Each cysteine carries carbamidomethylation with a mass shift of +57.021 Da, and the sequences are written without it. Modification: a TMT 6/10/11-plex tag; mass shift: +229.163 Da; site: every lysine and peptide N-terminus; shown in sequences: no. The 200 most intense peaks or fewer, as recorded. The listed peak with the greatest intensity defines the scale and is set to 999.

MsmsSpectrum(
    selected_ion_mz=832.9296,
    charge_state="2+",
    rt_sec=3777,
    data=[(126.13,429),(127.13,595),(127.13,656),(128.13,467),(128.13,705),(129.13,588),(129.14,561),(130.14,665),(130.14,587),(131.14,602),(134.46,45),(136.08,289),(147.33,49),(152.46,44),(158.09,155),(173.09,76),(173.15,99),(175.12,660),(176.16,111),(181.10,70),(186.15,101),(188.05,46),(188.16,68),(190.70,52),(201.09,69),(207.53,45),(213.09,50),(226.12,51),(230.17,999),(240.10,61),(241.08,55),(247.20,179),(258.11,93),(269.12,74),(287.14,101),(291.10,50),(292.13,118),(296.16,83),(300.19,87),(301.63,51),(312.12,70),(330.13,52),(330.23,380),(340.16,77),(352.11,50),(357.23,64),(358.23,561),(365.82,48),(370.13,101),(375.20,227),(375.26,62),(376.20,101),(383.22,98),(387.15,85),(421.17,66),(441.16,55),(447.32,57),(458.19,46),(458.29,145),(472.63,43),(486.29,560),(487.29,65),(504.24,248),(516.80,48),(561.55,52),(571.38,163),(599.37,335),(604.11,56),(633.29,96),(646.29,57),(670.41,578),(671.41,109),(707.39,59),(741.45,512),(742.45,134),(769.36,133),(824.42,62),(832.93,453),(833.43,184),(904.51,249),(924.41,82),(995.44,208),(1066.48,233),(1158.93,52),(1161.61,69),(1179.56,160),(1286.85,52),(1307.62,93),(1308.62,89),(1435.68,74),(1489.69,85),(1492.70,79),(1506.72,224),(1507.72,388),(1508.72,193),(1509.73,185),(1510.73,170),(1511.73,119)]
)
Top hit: QQLAAYQEEAER (secure)
Bonds covered: 10 of 11; Protein: Homer protein homolog 1 (Homer1, Q9Z2Y3); Organism: Mus musculus; Precursor neutral mass: 1663.845 Da; Order not fixed by the main ion series: A10-E11
Assignments:
tag reporter	126.13
tag reporter	127.13
tag reporter	127.13
tag reporter	128.13
tag reporter	128.13
tag reporter	129.13
tag reporter	129.14
tag reporter	130.14
tag reporter	130.14
tag reporter	131.14
imm. Y	136.08
y1-NH3	158.09
int. EA-CO	173.09
y1	175.12
int. EA	201.09
cleaved tag	230.17
int. QE-H2O	240.10
int. QE	258.11
y2-NH3	287.14
int. YQ	292.13
int. EEA-H2O	312.12
int. EEA	330.13
a1	330.23
b1	358.23
y3	375.20
y3 isotope	376.20
int. QEE	387.15
int. YQE	421.17
int. QEEA	458.19
a2	458.29
b2	486.29
b2 isotope	487.29
y4	504.24
a3	571.38
b3	599.37
y5	633.29
b4	670.41
b4 isotope	671.41
b5	741.45
b5 isotope	742.45
parent-NH3(2+)	824.42
parent(2+)	832.93
parent(2+) isotope	833.43
b6	904.51
y7	924.41
y8	995.44
y9	1066.48
b8	1161.61
y10	1179.56
y11	1307.62
y11 isotope	1308.62

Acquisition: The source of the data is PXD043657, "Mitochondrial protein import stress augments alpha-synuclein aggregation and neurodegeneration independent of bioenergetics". Derived from Mus musculus. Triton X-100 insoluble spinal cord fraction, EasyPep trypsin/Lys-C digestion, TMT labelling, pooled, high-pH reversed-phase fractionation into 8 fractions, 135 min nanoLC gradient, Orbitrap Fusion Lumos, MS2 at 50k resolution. Sample details: material: spinal cord, Triton X-100 insoluble fraction; extract: 0.5% Triton X-100 insoluble fraction. The proteins had been digested by trypsin. Source instrument: Orbitrap Fusion Lumos.